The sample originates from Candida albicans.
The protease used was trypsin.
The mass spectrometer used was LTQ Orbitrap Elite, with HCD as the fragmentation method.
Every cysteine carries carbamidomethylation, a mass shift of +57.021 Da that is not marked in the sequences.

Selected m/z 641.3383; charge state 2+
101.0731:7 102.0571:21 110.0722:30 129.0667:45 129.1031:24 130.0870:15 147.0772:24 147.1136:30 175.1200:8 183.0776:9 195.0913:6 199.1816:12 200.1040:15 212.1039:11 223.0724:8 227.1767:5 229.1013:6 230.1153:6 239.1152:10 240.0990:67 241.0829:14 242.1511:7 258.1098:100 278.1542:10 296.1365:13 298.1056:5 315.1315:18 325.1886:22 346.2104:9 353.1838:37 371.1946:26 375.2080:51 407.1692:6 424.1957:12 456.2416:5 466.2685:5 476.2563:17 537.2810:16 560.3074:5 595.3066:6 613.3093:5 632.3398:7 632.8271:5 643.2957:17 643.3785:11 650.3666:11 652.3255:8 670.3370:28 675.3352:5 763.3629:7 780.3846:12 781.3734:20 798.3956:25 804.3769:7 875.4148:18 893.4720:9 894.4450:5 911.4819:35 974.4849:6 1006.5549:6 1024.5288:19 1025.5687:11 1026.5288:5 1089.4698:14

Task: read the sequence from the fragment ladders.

Precursor (2+) at m/z 641.3383: neutral mass 1280.662 Da.

We read the y series from the C-terminus, starting from water plus a proton (19.018):
y1 147.1136: +128.0958 = K
y2 278.1542: +131.0406 = M
y3 375.2080: +97.0538 = P
y4 476.2563: +101.0483 = T
y6 670.3370: +194.0807 = a gap (could be G + H, in either order)
y7 798.3956: +128.0586 = Q
y8 911.4819: +113.0863 = L/I
End of the y ladder to MH+: 370.19 = unidentified residues

b series read N-terminus first; origin at a proton (1.007):
b2 258.1098: +257.1025 = a gap (could be A + W, or C(+57.02) + P, or E + Q, in either order)
b3 371.1946: +113.0848 = L/I

Putting the steps together: <gap 257.1025>LLQ<gap 194.0807>TPMK. This is not a full sequence. I and L are not distinguished.

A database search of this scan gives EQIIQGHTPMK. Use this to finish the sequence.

- EQ: calculated 257.101, observed 257.1025
- GH: calculated 194.080, observed 194.0807
Whole peptide: calculated 1280.655 Da, measured 1280.662.

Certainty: 99%
Fragment assignments:
  258.1098 b2
  240.0990 b2-H2O
  375.2080 y3
  353.1838 b3-H2O
  911.4819 y8
  147.1136 y1
  110.0722 imm. H
  670.3370 y6
  371.1946 b3
  798.3956 y7
  129.1031 y1-H2O
  102.0571 a1
  781.3734 y7-NH3
  476.2563 y4
  130.0870 y1-NH3
  241.0829 b2-NH3
  296.1365 GHT internal
  780.3846 y7-H2O
  424.1957 QGHT internal
  199.1816 II-CO internal
  239.1152 HT internal
  278.1542 y2
  893.4720 y8-H2O
  242.1511 QI internal
  230.1153 a2
  229.1013 PM internal
  1006.5549 y9-H2O
  595.3066 b5-NH3
  466.2685 b4-H2O
  456.2416 y8++
  227.1767 II internal
  632.8271 precursor-NH3++